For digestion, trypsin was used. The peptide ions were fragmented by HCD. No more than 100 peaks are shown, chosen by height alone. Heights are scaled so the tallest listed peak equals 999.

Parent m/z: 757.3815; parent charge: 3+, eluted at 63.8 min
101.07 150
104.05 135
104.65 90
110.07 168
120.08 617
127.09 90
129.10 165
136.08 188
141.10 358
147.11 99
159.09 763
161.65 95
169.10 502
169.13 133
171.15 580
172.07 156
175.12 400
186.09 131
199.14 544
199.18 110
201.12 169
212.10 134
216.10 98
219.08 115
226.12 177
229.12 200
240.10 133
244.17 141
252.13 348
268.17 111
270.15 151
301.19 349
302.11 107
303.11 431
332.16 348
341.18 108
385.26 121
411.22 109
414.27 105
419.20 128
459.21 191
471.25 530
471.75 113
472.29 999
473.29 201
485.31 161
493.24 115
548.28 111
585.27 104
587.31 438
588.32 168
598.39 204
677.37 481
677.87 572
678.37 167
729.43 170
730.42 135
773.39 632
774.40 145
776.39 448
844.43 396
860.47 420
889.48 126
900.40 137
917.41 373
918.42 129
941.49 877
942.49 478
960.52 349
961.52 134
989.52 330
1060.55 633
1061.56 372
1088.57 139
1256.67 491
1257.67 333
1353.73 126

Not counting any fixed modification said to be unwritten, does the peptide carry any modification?
Yes. Modification entry: oxidation on M1.

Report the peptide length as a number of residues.
The peptide is 22 residues long.

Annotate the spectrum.
y1+ +K 147.11
y2+ +P 244.17
y3+ +G 301.19
y4+ +L 414.27
y5+ +A 485.31
y6+ +L 598.39
y7+ +M 729.43
y8+ +M 860.47
y9+ +E 989.52
y10+ +A 1060.55
y12+ +PV 1256.67
y13+ +P 1353.73
y13++ 677.37
b2+ +M[Oxidation]A 219.08
b3+ +L 332.16
b4+ +S 419.20
b9+ 917.41
y1-H2O+ 129.10
b3-CH4SO+ 268.17
b9-NH3+ 900.40
internal-GPP 252.13
immonium Q 101.07
immonium M 104.05
y13++ 13C 677.87
y13++ 13C2 678.37
b9+ 13C 918.42
y10+ 13C 1061.56
y12+ 13C 1257.67

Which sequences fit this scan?
M[Oxidation]ALSGQQQGPPVAEMMLALGPK (near certain)